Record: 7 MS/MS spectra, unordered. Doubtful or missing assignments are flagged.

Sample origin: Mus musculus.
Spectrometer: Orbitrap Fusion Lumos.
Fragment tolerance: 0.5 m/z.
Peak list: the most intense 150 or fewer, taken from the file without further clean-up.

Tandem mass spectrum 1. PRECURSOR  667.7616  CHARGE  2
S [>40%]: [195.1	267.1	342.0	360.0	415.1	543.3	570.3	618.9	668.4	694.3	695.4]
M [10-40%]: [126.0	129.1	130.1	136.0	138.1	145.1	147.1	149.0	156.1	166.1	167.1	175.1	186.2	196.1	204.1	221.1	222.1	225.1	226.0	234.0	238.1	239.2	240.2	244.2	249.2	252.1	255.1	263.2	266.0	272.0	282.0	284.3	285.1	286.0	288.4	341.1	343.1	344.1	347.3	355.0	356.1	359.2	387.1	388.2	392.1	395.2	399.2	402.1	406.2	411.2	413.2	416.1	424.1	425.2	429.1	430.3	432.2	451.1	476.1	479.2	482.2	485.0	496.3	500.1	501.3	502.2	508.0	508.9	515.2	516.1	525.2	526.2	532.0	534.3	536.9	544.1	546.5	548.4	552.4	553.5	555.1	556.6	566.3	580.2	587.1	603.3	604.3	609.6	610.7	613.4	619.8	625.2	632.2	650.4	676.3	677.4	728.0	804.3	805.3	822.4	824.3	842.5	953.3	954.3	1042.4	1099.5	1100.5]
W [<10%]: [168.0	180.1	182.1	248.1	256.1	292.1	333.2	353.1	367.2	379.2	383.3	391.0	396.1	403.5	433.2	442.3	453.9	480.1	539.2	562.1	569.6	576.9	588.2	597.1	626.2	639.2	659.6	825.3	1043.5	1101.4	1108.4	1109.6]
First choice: HGGYQPS(+79.97)DEHK
Confidence: 99%
Explained peaks:
147.1  y1
284.3  y2
413.2  y3
195.1  b2
252.1  b3
415.1  b4
543.3  b5
129.1  y1-H2O
694.3  y6-H3PO4
822.4  y7-H3PO4
1099.5  y10-H3PO4
824.3  b8-H3PO4
167.1  a2
526.2  b5-NH3 or b9^2
618.9  parent-H3PO4^2
136.0  Imm-Y
416.1  b4 isotope
544.1  b5 isotope
825.3  b8-H3PO4 isotope

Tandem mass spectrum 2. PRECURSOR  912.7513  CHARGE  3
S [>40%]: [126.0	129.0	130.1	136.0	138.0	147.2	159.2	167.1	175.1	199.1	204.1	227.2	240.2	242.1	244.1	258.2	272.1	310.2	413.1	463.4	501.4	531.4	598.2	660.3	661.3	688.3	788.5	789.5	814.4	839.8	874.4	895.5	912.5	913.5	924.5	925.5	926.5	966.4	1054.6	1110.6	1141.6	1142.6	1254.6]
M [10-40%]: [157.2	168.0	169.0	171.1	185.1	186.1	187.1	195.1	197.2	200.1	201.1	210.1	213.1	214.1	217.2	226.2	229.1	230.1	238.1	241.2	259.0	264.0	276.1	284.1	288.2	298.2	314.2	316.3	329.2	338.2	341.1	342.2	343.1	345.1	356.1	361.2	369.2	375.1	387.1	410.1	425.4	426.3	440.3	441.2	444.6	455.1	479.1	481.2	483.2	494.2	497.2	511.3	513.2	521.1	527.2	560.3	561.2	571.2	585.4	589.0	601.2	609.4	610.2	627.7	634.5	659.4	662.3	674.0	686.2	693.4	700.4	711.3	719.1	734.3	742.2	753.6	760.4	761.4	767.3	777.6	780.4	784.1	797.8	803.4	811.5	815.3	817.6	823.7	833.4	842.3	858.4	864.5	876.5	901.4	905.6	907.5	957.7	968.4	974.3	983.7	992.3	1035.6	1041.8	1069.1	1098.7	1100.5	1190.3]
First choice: LQS(+79.97)ATSHESMLTDLSEHQEVASVR isolated at M+1
Confidence: 40%
Alternative assignments: LQSAT(+79.97)SHESMLTDLSEHQEVASVR isolated at M+1 [25%]; LQSATS(+79.97)HESMLTDLSEHQEVASVR isolated at M+1 [15%]; LQSATSHES(+79.97)MLTDLSEHQEVASVR isolated at M+1 [10%]
Explained peaks for the first candidate:
175.1  y1
361.2  y3
531.4  y5
660.3  y6
788.5  y7
925.5  y8
1054.6  y9
1141.6  y10
1254.6  y11
858.4  y15^2
901.4  y16^2
242.1  b2
511.3  b9^2
974.3  b17^2
157.2  y1-H2O
1069.1  y19-H2O^2
483.2  b5-H3PO4
789.5  y7 isotope
926.5  y8 isotope

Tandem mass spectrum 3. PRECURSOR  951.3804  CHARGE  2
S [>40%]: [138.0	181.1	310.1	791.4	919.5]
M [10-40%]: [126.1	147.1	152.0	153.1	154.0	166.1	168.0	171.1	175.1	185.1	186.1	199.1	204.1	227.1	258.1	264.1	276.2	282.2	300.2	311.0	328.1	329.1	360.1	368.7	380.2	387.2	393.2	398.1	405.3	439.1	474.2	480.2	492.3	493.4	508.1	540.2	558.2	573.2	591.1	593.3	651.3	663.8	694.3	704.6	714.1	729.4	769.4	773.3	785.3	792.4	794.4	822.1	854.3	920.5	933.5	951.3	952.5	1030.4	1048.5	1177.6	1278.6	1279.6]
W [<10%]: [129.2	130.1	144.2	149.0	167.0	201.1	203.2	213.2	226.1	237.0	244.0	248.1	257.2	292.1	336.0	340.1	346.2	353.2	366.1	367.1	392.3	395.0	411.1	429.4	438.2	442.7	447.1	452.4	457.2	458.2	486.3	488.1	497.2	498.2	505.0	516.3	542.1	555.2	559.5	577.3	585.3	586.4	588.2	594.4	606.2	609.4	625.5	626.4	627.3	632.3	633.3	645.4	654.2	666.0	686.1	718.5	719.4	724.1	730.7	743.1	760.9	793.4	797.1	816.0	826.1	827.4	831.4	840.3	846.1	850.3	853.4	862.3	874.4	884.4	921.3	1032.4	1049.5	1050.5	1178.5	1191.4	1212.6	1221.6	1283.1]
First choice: EST(+79.97)PETEEGAPTTSEEK
Confidence: 80%
Alternative assignments: ES(+79.97)TPETEEGAPTTSEEK [15%]
Explained peaks for the first candidate:
147.1  y1
276.2  y2
405.3  y3
492.3  y4
593.3  y5
694.3  y6
791.4  y7
919.5  y9
1048.5  y10
1177.6  y11
1278.6  y12
704.6  y13^2
398.1  b3
854.3  b7
129.2  y1-H2O
130.1  y1-NH3
387.2  y3-H2O
474.2  y4-H2O
199.1  b2-H2O
300.2  b3-H3PO4
606.2  b5-H2O
627.3  b6-H3PO4
493.4  y4 isotope
594.4  y5 isotope
792.4  y7 isotope
920.5  y9 isotope
1049.5  y10 isotope
1178.5  y11 isotope

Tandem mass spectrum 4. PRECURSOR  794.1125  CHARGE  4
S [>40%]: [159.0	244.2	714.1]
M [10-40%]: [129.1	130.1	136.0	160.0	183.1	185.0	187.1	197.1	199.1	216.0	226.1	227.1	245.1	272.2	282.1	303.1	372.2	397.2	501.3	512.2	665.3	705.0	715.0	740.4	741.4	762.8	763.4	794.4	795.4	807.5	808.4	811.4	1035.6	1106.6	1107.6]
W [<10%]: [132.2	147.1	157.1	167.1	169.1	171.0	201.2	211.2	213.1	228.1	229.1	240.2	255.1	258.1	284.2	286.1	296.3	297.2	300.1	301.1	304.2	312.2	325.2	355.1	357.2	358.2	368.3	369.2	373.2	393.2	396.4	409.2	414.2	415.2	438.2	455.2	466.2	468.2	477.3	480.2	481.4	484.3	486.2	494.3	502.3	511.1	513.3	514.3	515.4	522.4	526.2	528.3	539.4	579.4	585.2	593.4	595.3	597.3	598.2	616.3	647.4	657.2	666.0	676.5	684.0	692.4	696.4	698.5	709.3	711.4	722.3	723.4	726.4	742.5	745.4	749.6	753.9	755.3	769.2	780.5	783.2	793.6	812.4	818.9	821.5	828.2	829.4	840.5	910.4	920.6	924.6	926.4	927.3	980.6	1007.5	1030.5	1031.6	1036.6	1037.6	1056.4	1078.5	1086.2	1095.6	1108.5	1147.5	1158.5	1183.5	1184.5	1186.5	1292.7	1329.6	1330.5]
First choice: not identified

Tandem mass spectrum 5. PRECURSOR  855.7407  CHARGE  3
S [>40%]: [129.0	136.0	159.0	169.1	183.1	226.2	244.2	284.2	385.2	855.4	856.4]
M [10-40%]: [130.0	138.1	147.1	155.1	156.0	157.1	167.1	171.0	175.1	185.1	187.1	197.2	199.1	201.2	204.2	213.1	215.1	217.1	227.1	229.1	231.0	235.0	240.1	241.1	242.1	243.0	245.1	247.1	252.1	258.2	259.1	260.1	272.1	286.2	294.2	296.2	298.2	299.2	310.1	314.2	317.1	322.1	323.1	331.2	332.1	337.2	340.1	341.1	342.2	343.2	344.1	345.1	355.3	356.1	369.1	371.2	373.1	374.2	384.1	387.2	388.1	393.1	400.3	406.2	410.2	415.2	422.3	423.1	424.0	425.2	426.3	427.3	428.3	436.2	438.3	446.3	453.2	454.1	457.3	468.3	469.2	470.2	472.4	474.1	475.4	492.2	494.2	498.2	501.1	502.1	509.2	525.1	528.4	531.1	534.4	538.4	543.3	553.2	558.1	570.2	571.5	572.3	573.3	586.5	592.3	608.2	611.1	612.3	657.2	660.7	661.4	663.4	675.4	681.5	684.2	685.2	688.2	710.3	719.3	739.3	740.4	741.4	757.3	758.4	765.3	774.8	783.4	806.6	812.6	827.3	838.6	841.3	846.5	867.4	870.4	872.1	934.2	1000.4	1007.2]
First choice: no peptide assigned

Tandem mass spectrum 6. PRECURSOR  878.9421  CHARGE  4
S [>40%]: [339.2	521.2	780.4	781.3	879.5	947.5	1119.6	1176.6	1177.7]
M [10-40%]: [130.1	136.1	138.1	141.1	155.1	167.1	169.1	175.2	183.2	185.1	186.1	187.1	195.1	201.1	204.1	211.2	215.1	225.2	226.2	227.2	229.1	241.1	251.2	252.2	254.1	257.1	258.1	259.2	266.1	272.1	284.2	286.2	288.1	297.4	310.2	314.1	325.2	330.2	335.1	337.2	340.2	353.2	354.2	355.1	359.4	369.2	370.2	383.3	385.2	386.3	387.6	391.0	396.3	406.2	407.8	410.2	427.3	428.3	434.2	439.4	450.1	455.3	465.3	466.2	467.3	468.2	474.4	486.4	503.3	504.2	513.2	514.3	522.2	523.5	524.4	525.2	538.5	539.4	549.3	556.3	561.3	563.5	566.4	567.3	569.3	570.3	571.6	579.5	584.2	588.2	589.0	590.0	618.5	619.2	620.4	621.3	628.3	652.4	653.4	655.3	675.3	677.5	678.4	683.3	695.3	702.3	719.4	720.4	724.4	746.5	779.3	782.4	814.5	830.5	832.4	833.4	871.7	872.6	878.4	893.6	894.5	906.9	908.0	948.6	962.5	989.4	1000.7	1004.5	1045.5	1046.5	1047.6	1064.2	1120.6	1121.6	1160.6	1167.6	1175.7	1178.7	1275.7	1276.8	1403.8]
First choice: VSPPAS(+79.97)PTLDVELGAGEAPLQGAVGPELPLGGSHGR
Confidence: 65%
Alternative assignments: VS(+79.97)PPASPTLDVELGAGEAPLQGAVGPELPLGGSHGR [25%]; VSPPASPT(+79.97)LDVELGAGEAPLQGAVGPELPLGGSHGR [10%]
Explained peaks for the first candidate:
175.2  y1
369.2  y3
513.2  y5
570.3  y6
683.3  y7
780.4  y8
893.6  y9
1119.6  y11
1176.6  y12
1275.7  y13
1403.8  y15
871.7  y18^2
1064.2  y23^2
187.1  b2
284.2  b3
1045.5  b10
215.1  y2-NH3
1004.5  y10-H2O
169.1  b2-H2O
434.2  b5-H2O
521.2  b6-H3PO4
832.4  b9-H3PO4
947.5  b10-H3PO4
781.3  y8 isotope
833.4  b9-H3PO4 isotope
948.6  b10-H3PO4 isotope
1177.7  y12 isotope
1276.8  y13 isotope

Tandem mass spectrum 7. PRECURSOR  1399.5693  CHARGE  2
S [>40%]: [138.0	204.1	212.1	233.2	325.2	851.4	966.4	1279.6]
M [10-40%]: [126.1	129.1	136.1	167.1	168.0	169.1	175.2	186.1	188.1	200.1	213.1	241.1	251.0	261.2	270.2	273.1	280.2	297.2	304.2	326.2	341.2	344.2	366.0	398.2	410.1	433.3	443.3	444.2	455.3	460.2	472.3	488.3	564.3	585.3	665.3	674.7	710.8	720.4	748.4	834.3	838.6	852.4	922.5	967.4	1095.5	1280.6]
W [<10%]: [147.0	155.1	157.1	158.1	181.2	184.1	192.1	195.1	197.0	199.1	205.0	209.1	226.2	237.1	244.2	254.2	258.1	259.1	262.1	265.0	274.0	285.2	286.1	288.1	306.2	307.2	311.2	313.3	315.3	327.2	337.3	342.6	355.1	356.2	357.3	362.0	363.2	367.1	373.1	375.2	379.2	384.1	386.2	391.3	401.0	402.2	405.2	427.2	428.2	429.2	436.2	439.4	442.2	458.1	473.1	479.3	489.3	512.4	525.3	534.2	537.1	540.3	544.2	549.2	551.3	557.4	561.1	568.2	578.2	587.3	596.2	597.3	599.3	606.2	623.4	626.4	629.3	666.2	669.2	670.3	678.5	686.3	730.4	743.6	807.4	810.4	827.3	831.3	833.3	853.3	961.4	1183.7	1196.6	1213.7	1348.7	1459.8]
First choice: YTPYPNLYPDQS(+79.97)PSEDWTMEER
Confidence: 98%
Explained peaks:
175.2  y1
304.2  y2
433.3  y3
564.3  y4
665.3  y5
851.4  y6
966.4  y7
1095.5  y8
1279.6  y10
265.0  b2
525.3  b4
1348.7  y11-H3PO4
344.2  b3-H2O
237.1  a2
1196.6  a10
666.2  y5 isotope
852.4  y6 isotope
967.4  y7 isotope
1280.6  y10 isotope